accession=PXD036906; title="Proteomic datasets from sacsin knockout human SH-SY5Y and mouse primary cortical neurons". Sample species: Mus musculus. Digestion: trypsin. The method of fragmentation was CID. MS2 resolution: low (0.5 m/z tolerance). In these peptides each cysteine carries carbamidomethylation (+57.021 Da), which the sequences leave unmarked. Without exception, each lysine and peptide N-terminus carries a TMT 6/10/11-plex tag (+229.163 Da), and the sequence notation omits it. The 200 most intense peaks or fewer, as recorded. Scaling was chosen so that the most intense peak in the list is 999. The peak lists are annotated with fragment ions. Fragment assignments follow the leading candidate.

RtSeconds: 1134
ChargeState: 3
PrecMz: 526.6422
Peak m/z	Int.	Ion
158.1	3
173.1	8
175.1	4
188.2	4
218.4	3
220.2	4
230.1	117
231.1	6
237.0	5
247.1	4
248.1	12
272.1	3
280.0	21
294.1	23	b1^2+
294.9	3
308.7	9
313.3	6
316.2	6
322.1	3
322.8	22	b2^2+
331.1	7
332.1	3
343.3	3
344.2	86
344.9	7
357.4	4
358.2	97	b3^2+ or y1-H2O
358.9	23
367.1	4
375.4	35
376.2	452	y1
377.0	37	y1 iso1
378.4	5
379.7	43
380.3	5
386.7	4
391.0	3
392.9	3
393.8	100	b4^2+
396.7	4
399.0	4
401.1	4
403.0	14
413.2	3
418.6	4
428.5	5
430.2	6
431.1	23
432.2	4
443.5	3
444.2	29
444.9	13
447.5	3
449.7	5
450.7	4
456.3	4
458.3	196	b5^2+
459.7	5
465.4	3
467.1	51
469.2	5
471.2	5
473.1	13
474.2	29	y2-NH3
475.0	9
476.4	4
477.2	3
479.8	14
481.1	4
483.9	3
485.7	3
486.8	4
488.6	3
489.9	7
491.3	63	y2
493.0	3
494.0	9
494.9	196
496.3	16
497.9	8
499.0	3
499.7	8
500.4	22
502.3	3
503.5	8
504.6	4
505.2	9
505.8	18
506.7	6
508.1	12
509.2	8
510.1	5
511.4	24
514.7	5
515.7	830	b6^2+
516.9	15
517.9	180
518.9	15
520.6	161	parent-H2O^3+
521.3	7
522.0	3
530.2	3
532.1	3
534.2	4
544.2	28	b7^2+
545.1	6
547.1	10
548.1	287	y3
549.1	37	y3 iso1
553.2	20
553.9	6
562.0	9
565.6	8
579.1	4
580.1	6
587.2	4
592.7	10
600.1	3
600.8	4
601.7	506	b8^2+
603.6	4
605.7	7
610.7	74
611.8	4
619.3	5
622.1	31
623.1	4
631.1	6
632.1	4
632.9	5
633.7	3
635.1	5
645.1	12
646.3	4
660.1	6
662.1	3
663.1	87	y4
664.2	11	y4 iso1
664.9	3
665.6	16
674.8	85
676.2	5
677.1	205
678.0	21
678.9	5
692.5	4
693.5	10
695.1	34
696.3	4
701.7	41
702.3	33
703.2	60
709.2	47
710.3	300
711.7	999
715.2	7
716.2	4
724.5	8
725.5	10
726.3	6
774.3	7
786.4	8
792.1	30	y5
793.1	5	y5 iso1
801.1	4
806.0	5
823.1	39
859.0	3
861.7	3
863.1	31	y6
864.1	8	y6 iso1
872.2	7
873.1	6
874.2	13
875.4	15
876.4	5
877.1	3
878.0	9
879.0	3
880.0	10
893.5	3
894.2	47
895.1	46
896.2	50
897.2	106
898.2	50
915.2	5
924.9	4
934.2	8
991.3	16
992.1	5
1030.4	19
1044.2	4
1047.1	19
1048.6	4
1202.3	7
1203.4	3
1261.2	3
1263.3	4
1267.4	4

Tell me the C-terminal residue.
K, that is, lysine.

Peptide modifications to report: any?
No, none.

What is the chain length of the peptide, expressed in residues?
It has 9 residues.

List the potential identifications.
1) KGAAEDGDK [secure, 99%]